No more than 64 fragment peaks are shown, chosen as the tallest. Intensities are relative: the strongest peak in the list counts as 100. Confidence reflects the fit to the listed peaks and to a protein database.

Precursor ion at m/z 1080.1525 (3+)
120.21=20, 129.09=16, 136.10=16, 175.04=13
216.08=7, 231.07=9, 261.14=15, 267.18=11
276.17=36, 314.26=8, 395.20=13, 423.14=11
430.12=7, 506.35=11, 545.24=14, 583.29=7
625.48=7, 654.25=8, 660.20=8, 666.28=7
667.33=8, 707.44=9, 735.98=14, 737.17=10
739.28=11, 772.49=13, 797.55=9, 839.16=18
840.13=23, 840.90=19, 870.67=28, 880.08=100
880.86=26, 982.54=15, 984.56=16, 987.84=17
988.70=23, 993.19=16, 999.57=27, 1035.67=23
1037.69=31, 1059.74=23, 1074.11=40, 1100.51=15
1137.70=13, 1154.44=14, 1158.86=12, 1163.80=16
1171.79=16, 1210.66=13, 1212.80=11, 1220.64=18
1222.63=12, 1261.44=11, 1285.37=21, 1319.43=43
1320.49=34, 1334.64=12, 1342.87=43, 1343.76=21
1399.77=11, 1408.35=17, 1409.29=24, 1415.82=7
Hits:
1. GAFFMDEDEEVYKRDFSAPTLEDHFNK at M+1 [0.90]
PTMs: none | Elemental formula: C145H205N35O48S | Calculated mass: 3236.4397 Da | Bond coverage: 12 of 26 | Protein: Microfibrillar-associated protein 1A (Mfap1a, C0HKD8) | Location: 345-371 | Precursor neutral mass: 3237.436 Da (M+1 peak)
Peak annotations: y22^2 at 1342.87; parent-H2O^3 at 1074.11; b3 at 276.17; y21^2 at 1285.37; Imm-F at 120.21; y20^2 at 1220.64; y14^2 at 839.16; y23^2 at 1408.35; y10 at 1171.79; b2 at 129.09; y16^2 at 984.56; Imm-Y at 136.10; y2 at 261.14; y9 at 1100.51; y4 at 545.24; y6-NH3 or b13-H2O^2 at 772.49

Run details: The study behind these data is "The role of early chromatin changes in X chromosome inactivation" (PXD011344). The sample derives from Mus musculus. Experimental condition: strain: TX1072 female embryonic stem cell line or derived clone; material: embryonic stem cell nuclear extract; extract: anti-FLAG immunoprecipitation, on-bead digest. The peptides come from proteins digested with trypsin. Instrument: Orbitrap Fusion; fragmentation: HCD. Fragment tolerance: 0.5 m/z.